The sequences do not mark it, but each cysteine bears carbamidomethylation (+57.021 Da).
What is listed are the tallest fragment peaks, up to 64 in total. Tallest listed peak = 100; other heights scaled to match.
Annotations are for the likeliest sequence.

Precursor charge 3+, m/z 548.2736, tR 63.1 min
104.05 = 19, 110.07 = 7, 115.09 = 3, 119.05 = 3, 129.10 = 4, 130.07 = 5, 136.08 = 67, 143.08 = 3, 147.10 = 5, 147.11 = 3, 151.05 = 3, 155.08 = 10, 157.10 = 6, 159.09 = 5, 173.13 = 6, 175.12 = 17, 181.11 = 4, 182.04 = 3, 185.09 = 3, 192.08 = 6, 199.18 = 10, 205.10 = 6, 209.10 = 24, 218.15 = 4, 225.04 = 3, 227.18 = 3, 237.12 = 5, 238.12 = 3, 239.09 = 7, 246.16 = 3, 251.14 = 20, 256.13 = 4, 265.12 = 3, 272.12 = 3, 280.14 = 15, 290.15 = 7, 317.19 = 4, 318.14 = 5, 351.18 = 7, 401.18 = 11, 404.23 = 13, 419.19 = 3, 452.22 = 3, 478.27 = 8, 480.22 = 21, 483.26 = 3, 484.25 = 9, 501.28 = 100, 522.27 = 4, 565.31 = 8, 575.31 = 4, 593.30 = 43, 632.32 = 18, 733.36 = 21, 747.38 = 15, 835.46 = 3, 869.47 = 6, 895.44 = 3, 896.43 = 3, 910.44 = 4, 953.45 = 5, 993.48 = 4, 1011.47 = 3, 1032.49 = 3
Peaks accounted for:
175.12 y1 +R
246.16 y2 +A
317.19 y3 +A
404.23 y4 +S
501.28 y5 +P
251.14 y5++
632.32 y6 +M
733.36 y7 +T
896.43 y8 +Y
953.45 y9 +G
209.10 b2 +AH
280.14 b3 +A
351.18 b4 +A
480.22 b5 +E
593.30 b6 +L
747.38 b8 +PG
910.44 b9 +Y
483.26 y5-H2O
484.25 y5-NH3
1032.49 y10-H2O
993.48 b10-H2O
181.11 a2
452.22 a5
565.31 a6
115.09 internal-AA-CO
143.08 internal-AA
155.08 internal-PG
157.10 internal-PS-CO
185.09 internal-PS
237.12 internal-YT-CO
238.12 internal-PSA-H2O
256.13 internal-PSA
265.12 internal-YT
272.12 internal-AAE
318.14 internal-PGY
419.19 internal-PGYT
104.05 immonium M
110.07 immonium H
136.08 immonium Y
Putative IDs:
1. AHAAELPGYTMPSAAR, probability 99%
Calculated monoisotopic mass: 1641.7933 Da
Intensity explained: 80%
Cleavages seen: 14 of 15
Neutral mass: 1641.799 Da

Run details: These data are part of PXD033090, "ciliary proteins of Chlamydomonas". In terms of species, the sample is from Chlamydomonas reinhardtii. Sample conditions: strain: 21gr (CC-1690, mt+); genotype: wild type; material: cilia. Proteins were digested with trypsin. Spectra were acquired by HCD fragmentation; the instrument was Q Exactive HF.